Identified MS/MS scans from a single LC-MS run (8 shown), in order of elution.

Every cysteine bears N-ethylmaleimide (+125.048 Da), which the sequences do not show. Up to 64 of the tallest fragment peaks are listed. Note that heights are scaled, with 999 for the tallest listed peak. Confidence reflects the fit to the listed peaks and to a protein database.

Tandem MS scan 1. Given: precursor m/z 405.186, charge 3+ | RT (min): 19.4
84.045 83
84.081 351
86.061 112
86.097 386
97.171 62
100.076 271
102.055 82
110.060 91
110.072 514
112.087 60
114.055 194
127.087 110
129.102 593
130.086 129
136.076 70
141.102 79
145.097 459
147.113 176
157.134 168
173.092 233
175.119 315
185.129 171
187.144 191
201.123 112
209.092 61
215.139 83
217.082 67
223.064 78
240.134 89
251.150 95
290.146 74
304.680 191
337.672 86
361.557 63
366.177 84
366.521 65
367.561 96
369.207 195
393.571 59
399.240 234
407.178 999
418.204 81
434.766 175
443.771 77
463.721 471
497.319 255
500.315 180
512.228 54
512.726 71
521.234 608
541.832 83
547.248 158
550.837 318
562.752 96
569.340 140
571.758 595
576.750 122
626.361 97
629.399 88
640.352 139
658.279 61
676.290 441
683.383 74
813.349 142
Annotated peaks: 175.119 y1; 290.146 y2; 418.204 y3; 547.248 y4; 676.290 y5; 813.349 y6; 407.178 y6++; 463.721 y7++; 521.234 y8++; 571.758 y9++; 173.092 b2; 658.279 y5-H2O; 512.228 y8-H2O++; 562.752 y9-H2O++; 145.097 a2; 217.082 int(TD); 251.150 int(LH); 366.177 int(DLH); 84.045 imm E-H2O; 86.097 imm L/I; 102.055 imm E; 110.072 imm H; 112.087 imm R-NH3
Proposed sequence: ATDLHEEQDR (99%)
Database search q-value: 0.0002; Precursor neutral mass: 1212.536 Da

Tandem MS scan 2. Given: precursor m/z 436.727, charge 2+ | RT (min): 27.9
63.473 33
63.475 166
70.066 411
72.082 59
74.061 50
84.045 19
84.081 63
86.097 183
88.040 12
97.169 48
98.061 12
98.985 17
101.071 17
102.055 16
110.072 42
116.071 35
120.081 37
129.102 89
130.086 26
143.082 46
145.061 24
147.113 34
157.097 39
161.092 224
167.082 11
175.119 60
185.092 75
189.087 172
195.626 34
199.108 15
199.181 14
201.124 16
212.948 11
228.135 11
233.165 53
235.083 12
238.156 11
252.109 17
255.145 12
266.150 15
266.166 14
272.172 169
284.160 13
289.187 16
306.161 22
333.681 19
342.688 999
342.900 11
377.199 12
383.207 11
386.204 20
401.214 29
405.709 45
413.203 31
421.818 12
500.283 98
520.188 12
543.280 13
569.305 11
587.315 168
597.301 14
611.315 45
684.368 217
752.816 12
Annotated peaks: 175.119 y1; 272.172 y2; 401.214 y3; 500.283 y4; 587.315 y5; 684.368 y6; 342.688 y6++; 386.204 y7++; 189.087 b2; 255.145 y2-NH3; 383.207 y3-H2O; 569.305 y5-H2O; 333.681 y6-H2O++; 377.199 y7-H2O++; 74.061 a1; 161.092 a2; 157.097 int(SP-CO); 167.082 int(SP-H2O); 185.092 int(SP); 266.150 int(PSV-H2O); 284.160 int(PSV); 413.203 int(PSVE); 70.066 imm P; 72.082 imm V; 84.045 imm E-H2O; 102.055 imm E
Proposed sequence: TSPSVEPR (99%)
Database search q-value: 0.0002; Protein's organism: Drosophila melanogaster; Precursor neutral mass: 871.439 Da

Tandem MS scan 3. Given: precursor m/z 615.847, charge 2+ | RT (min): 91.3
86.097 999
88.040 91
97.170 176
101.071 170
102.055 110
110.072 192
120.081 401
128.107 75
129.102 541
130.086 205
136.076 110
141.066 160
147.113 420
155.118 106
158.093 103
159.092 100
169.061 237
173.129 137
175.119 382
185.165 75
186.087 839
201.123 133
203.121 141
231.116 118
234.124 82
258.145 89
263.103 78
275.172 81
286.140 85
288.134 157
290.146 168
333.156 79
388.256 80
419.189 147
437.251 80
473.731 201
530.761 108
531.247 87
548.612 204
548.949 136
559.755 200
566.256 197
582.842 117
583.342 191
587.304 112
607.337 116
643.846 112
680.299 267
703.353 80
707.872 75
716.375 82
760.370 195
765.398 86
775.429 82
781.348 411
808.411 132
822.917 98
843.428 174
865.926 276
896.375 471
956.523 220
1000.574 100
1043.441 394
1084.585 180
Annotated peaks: 147.113 y1; 275.172 y2; 388.256 y3; 1000.574 y8; 231.116 b2; 956.523 b8; 1084.585 b9; 129.102 y1-H2O; 130.086 y1-NH3; 258.145 y2-NH3; 203.121 a2; 607.337 parent-NH3++; 86.097 imm L/I; 88.040 imm D; 101.071 imm Q
Proposed sequence: VMILRDDIQK (90%)
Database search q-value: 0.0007; Precursor neutral mass: 1229.679 Da
Probably co-isolated: ANFDTNFEDR (2+), giving 175.119 y1; 186.087 b2; 290.146 y2; 333.156 b3; 419.189 y3; 566.256 y4; 680.299 y5; 781.348 y6; 896.375 y7; 1043.441 y8

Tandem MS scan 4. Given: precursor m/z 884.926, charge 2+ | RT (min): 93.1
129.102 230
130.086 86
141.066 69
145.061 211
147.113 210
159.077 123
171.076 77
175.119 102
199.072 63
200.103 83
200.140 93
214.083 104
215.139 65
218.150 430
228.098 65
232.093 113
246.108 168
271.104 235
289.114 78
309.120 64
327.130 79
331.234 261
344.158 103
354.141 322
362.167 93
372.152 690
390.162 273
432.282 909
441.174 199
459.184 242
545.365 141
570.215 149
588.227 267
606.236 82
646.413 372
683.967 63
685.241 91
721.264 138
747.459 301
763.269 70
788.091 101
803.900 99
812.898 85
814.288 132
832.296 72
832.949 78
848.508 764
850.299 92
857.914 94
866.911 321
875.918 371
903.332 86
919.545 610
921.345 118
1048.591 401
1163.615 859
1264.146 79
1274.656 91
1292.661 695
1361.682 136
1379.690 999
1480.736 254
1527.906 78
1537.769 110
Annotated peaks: 147.113 y1; 218.150 y2; 331.234 y3; 432.282 y4; 545.365 y5; 646.413 y6; 747.459 y7; 848.508 y8; 919.545 y9; 1048.591 y10; 1163.615 y11; 1292.661 y12; 1379.690 y13; 1480.736 y14; 1537.769 y15; 812.898 y16++; 145.061 b2; 232.093 b3; 289.114 b4; 390.162 b5; 606.236 b7; 721.264 b8; 850.299 b9; 921.345 b10; 129.102 y1-H2O; 130.086 y1-NH3; 200.140 y2-H2O; 1274.656 y12-H2O; 1361.682 y13-H2O; 803.900 y16-H2O++; 214.083 b3-H2O; 271.104 b4-H2O; 372.152 b5-H2O; 459.184 b6-H2O; 588.227 b7-H2O; 832.296 b9-H2O; 903.332 b10-H2O; 362.167 a5; 875.918 parent-H2O++; 141.066 int(GT-H2O); 159.077 int(GT); 215.139 int(TI); 228.098 int(SGT-H2O); 246.108 int(SGT)
Proposed sequence: SGSGTSEDEATTTITLAK (99%)
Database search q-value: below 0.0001; Protein's organism: Drosophila melanogaster; Precursor neutral mass: 1767.837 Da

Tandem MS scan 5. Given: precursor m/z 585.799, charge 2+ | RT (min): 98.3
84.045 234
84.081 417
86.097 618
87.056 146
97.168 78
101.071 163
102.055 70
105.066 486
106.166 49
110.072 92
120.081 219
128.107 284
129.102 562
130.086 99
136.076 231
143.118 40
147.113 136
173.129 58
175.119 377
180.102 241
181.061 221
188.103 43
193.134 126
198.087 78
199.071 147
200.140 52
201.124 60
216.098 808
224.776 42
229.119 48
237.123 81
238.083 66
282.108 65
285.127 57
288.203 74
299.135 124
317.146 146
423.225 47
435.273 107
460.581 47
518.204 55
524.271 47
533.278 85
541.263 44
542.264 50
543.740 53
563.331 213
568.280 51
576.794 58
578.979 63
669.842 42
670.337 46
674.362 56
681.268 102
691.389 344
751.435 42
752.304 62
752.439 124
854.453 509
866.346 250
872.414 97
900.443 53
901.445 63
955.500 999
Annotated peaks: 175.119 y1; 288.203 y2; 435.273 y3; 563.331 y4; 691.389 y5; 854.453 y6; 955.500 y7; 216.098 b2; 317.146 b3; 674.362 y5-NH3; 533.278 y8-H2O++; 198.087 b2-H2O; 199.071 b2-NH3; 299.135 b3-H2O; 188.103 a2; 576.794 parent-H2O++; 84.045 imm Q-NH3; 86.097 imm L/I; 101.071 imm Q; 120.081 imm F; 136.076 imm Y
Proposed sequence: SQTYQQFIR (99%)
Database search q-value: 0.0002; Precursor neutral mass: 1169.583 Da

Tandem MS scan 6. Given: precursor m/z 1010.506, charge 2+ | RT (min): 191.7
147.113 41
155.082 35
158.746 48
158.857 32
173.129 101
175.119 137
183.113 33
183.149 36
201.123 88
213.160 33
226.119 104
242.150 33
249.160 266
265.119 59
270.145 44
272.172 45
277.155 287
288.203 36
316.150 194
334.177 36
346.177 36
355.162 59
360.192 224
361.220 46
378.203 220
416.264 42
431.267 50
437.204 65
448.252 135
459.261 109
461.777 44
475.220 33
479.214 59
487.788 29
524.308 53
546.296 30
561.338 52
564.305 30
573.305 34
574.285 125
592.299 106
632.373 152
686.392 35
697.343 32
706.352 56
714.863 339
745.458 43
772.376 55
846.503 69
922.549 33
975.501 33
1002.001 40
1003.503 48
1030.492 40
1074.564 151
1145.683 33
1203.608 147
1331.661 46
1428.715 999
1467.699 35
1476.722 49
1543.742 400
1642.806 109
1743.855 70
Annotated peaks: 175.119 y1; 361.220 y3; 448.252 y4; 561.338 y5; 632.373 y6; 745.458 y7; 846.503 y8; 1074.564 y9; 1203.608 y10; 1331.661 y11; 1428.715 y12; 714.863 y12++; 1543.742 y13; 772.376 y13++; 1642.806 y14; 1743.855 y15; 277.155 b2; 378.203 b3; 592.299 b5; 706.352 y12-NH3++; 360.192 b3-H2O; 459.261 b4-H2O; 574.285 b5-H2O; 249.160 a2; 564.305 a5; 1002.001 parent-NH3++; 173.129 int(TV-CO); 183.113 int(TV-H2O); 201.123 int(TV); 226.119 int(PQ); 265.119 int(YT); 316.150 int(TVD); 355.162 int(PQE); 479.214 int(YTVD)
Proposed sequence: LYTVDPQECTIALSSVR (99%)
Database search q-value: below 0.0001; Protein's organism: Drosophila melanogaster; Precursor neutral mass: 2018.997 Da

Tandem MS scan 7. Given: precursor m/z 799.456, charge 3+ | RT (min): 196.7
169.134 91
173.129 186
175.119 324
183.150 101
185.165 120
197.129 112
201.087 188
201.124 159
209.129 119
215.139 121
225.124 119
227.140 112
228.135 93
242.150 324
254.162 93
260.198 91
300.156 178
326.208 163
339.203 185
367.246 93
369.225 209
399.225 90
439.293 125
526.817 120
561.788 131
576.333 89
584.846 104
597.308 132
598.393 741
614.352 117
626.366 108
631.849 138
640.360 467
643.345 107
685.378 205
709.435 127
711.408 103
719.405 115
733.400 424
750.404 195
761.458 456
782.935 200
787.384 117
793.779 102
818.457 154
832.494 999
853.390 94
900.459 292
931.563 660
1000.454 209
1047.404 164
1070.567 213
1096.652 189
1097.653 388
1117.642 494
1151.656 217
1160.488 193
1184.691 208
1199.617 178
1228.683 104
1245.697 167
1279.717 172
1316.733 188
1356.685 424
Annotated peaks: 260.198 y2; 598.393 y5; 761.458 y6; 832.494 y7; 931.563 y8; 1117.642 y9; 1245.697 y10; 1316.733 y11; 254.162 b2; 367.246 b3; 709.435 b6; 1151.656 b11; 576.333 b11++; 1279.717 b12; 640.360 b12++; 733.400 b13++; 782.935 b14++; 818.457 b15++; 1228.683 y10-NH3; 175.119 b3-H2O++; 631.849 b12-NH3++; 793.779 parent-NH3+++; 173.129 int(SL-CO); 201.124 int(SL); 242.150 int(LQ); 339.203 int(PLQ)
Proposed sequence: RPLKVDGNSLAQWVAYPLQLK (99%)
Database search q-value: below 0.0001; Protein's organism: Drosophila melanogaster; Precursor neutral mass: 2395.346 Da

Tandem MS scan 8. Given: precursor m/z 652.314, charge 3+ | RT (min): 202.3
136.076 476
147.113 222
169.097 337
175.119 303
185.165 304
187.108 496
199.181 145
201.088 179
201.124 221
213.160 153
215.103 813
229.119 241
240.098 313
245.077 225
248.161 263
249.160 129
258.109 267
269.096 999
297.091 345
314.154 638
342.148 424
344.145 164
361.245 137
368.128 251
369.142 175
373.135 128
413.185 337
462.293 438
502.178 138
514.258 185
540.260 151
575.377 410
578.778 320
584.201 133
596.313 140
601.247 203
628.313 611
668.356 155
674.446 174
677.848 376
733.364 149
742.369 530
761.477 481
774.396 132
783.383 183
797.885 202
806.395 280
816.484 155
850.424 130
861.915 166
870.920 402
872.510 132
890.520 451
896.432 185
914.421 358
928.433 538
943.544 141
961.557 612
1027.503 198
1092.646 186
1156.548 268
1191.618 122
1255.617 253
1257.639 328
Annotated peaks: 175.119 y1; 540.260 y4; 668.356 y5; 783.383 y6; 914.421 y7; 1027.503 y8; 514.258 y8++; 1156.548 y9; 578.778 y9++; 1255.617 y10; 628.313 y10++; 677.848 y11++; 742.369 y12++; 806.395 y13++; 870.920 y14++; 215.103 b2; 344.145 b3; 601.247 b5; 928.433 b8; 850.424 y7-CH4SO; 1191.618 y10-CH4SO; 596.313 y10-CH4SO++; 733.364 y12-H2O++; 774.396 y13-CH4SO++; 797.885 y13-NH3++; 861.915 y14-H2O++; 187.108 a2; 373.135 int(DEQ); 502.178 int(DEQE)
Proposed sequence: VDEQEVVEIMDKFM(+15.99)AR (99%)
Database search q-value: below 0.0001; Precursor neutral mass: 1953.920 Da

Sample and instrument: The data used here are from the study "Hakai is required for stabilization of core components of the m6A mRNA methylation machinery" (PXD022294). The sample comes from Drosophila melanogaster. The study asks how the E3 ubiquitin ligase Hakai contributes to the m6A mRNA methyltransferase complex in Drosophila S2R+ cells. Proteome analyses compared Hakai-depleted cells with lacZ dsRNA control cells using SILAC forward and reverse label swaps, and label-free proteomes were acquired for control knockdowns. The digest was prepared with trypsin. The spectra come from Q Exactive Plus, and fragmentation was by HCD.